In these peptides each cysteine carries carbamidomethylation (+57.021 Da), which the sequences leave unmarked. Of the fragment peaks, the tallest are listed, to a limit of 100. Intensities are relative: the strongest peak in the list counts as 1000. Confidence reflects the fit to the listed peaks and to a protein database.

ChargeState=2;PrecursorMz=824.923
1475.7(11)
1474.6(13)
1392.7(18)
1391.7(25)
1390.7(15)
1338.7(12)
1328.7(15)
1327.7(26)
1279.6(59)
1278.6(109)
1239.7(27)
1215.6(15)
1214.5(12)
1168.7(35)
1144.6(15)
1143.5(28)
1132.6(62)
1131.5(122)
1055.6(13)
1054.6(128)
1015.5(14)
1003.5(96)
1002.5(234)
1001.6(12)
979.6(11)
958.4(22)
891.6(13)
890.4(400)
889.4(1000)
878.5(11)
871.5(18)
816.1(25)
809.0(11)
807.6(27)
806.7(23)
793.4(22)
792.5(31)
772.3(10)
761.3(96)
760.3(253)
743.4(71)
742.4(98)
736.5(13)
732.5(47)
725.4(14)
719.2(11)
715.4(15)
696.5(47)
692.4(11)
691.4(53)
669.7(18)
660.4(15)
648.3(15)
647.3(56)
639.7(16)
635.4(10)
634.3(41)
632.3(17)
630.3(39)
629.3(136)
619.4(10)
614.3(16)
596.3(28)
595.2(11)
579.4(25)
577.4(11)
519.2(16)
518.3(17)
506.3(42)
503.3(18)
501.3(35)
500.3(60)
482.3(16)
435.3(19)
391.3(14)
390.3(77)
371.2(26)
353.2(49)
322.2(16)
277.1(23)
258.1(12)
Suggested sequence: EQIFELPTGGAAIM(ox)R (0.99)
Formula: C72H117N19O23S; Monoisotopic mass: 1647.8290 Da; Intensity explained: 79%; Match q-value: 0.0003; Observed mass: 1647.831 Da
Assignments: 889.4 is y9, 890.4 is y9 iso1, 760.3 is b6, 1002.5 is y10, 629.3 is b5-18, 1054.6 is b10-18, 1131.5 is y11, 1278.6 is y12, 742.4 is b6-18, 1003.5 is y10 iso1, 761.3 is b6 iso1, 1132.6 is y11 iso1, 500.3 is b4-18, 1279.6 is y12 iso1, 647.3 is b5, 691.4 is y7, 353.2 is b3-18, 696.5 is y13(2+), 732.5 is a6, 506.3 is y4, 634.3 is y6, 792.5 is y8, 1143.5 is b11, 1327.7 is b13, 371.2 is b3, 816.1 is parent-18(2+), 1391.7 is y13, 958.4 is b8, 1392.7 is y13 iso1, 648.3 is b5 iso1, 1328.7 is b13 iso1, 1144.6 is b11 iso1, 1055.6 is b10-18 iso1, 692.4 is y7 iso1, 635.4 is y6 iso1

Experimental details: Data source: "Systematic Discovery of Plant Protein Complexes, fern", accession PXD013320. The sample is from Ceratopteris richardii. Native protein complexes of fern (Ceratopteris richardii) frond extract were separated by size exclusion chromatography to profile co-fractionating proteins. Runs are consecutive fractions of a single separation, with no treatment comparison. Experimental condition: run type: fraction series; material: frond extract; extract: native extract, size exclusion chromatography. Digest: trypsin. MS/MS acquired on Orbitrap Fusion. The fragment scans are low resolution (about ±0.5 m/z).